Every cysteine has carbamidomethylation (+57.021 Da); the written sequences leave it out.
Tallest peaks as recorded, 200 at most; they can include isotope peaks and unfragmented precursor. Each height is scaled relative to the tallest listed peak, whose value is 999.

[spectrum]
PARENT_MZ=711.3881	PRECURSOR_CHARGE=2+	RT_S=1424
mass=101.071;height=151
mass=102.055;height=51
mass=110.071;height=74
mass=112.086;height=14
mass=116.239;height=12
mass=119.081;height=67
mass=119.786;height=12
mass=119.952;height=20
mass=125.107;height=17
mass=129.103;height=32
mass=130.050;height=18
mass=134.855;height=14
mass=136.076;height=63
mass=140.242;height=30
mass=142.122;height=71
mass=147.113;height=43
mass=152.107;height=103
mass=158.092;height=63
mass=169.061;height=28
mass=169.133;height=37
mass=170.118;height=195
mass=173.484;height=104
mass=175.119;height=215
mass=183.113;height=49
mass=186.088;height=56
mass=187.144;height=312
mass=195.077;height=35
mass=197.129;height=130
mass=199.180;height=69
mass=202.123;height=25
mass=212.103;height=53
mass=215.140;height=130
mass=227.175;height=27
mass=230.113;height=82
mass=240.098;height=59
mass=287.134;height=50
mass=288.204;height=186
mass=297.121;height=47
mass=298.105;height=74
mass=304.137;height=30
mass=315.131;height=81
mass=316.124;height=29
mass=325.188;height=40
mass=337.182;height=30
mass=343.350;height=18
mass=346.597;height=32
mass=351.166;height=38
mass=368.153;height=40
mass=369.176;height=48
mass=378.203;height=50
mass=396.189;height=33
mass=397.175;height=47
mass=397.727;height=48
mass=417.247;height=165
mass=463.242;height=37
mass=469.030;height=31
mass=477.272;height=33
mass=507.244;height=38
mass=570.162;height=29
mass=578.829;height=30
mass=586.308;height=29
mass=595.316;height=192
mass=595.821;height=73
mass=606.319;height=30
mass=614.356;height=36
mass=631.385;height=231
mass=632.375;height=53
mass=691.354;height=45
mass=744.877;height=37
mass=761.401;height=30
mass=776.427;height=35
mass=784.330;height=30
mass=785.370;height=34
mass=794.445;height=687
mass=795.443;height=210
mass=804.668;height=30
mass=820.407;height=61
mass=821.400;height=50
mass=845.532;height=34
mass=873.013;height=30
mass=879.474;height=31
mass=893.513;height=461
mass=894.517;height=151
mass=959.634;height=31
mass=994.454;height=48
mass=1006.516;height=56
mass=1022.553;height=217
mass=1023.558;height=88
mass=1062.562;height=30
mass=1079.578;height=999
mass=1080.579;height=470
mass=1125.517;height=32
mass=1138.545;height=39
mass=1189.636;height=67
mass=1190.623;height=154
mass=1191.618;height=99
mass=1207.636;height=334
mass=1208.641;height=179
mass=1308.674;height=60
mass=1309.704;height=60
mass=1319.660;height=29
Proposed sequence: LTQGEVYK(+86.04)ELR [0.90]
Elemental formula: C63H104N16O21
Monoisotopic mass: 1420.7562 Da
Matched intensity: 73%
Bonds covered: 10 of 10
Source protein: Fatty acid synthase (Fasn, P19096)
Protein positions: 986-996
Organism: Mus musculus
Fragment matches:
imm. Q: 101.071
imm. E: 102.055
imm. R-NH3: 112.086
imm. Y: 136.076
y1-NH3: 158.092
y1: 175.119
QG internal: 186.088
a2: 187.144
b2-H2O: 197.129
TQ-H2O internal: 212.103
b2: 215.140
TQ internal: 230.113
TQG internal: 287.134
y2: 288.204
QGE-H2O internal: 297.121
QGE internal: 315.131
b3-H2O: 325.188
YK(+86.04) internal: 378.203
y5++: 397.727
y3: 417.247
VYK(+86.04) internal: 477.272
YK(+86.04)E internal: 507.244
y9-H2O++: 595.316
y9-H2O++ M+1: 595.821
EVYK(+86.04) internal: 606.319
y4-NH3: 614.356
y4: 631.385
y5-H2O: 776.427
y5: 794.445
y5 M+1: 795.443
y6: 893.513
y6 M+1: 894.517
y7: 1022.553
y7 M+1: 1023.558
y8-NH3: 1062.562
y8: 1079.578
y8 M+1: 1080.579
y9-H2O: 1189.636
y9-NH3: 1190.623
y9-NH3 M+1: 1191.618
y9: 1207.636
y9 M+1: 1208.641
y10: 1308.674

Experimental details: Taxonomy: Mus musculus. Enzyme used for proteolysis: trypsin. How were the spectra acquired? On Q Exactive Plus, using HCD.